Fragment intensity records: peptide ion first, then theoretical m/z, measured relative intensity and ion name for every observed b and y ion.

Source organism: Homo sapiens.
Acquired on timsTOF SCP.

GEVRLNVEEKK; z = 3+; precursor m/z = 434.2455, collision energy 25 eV
221.624 / 944 b4++;
275.208 / 1000 y2;
286.140 / 656 b3;
404.250 / 369 y3;
442.241 / 644 b4;
508.298 / 663 y8++;
533.293 / 244 y4;
557.833 / 737 y9++;
622.354 / 581 y10++;
632.361 / 538 y5;
669.368 / 369 b6;
746.404 / 544 y6;
768.436 / 394 b7;
859.488 / 62 y7;
897.479 / 656 b8

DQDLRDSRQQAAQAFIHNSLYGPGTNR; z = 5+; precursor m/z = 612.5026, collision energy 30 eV
272.646 / 1000 y5++;
301.156 / 734 y6++;
372.170 / 583 b6++;
390.210 / 446 y3;
447.231 / 957 y4;
544.284 / 777 y5;
601.305 / 719 y6;
608.297 / 979 y11++;
621.795 / 158 b10++;
657.313 / 741 b11++;
743.332 / 511 b6;
764.369 / 503 y7;
792.380 / 604 b14++;
830.364 / 65 b7;
964.485 / 540 y9;
1148.065 / 425 b20++

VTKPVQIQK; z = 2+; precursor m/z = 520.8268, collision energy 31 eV
275.171 / 359 y2;
329.218 / 217 b3;
388.255 / 404 y3;
426.271 / 173 b4;
516.314 / 234 y4;
525.340 / 91 b5;
615.382 / 86 y5;
653.398 / 140 b6;
712.435 / 1000 y6;
766.482 / 148 b7;
840.530 / 56 y7;
941.578 / 120 y8

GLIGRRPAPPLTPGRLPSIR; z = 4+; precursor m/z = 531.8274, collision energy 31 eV
375.235 / 173 y3;
411.259 / 633 b8++;
448.277 / 675 y8++;
472.288 / 403 y4;
497.319 / 272 b5;
508.312 / 1000 b10++;
564.854 / 356 b11++;
585.372 / 565 y5;
603.870 / 450 y11++;
615.378 / 623 b12++;
652.396 / 63 y12++;
736.441 / 461 y14++

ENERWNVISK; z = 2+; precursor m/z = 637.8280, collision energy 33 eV
234.145 / 951 y2;
347.229 / 727 y3;
446.297 / 364 y4;
560.340 / 790 y5;
829.359 / 1000 b6;
928.427 / 692 b7;
1031.563 / 224 y8;
1041.511 / 461 b8;
1128.543 / 476 b9

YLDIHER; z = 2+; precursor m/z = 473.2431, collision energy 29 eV
277.155 / 320 b2;
304.162 / 216 y2;
392.182 / 302 b3;
441.220 / 376 y3;
554.305 / 264 y4;
642.325 / 260 b5;
669.331 / 1000 y5;
782.416 / 311 y6

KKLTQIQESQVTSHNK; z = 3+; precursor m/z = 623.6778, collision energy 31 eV
420.769 / 955 b7++;
485.247 / 955 y4;
586.294 / 676 y5;
592.835 / 1000 b10++;
685.363 / 369 y6;
813.421 / 640 y7;
840.530 / 216 b7;
1029.496 / 496 y9;
1157.555 / 667 y10

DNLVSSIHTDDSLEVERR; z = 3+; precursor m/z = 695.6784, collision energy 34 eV
230.077 / 344 b2;
331.220 / 344 y2;
343.161 / 576 b3;
442.230 / 569 b4;
444.749 / 695 y7++;
529.262 / 543 b5;
610.299 / 351 y10++;
678.829 / 808 y11++;
699.331 / 232 b13++;
735.371 / 828 y12++;
778.887 / 1000 y13++;
822.403 / 993 y14++;
866.437 / 1000 b8;
871.937 / 662 y15++;
928.479 / 742 y16++;
985.500 / 623 y17++